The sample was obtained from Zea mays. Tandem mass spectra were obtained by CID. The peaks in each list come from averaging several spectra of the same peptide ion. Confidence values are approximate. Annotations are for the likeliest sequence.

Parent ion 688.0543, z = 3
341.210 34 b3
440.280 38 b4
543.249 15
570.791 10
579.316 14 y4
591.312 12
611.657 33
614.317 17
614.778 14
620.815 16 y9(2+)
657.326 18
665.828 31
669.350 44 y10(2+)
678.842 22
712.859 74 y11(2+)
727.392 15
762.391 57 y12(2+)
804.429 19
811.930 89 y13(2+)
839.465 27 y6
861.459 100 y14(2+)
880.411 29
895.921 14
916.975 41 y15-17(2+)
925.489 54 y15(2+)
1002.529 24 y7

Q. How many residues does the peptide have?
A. Peptide length = 17 residues.

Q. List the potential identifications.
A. VLQVVVSPTHYLFQIYR - 0.99

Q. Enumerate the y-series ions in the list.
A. y4, y6, y7, y9, y10, y11, y12, y13, y14 and y15.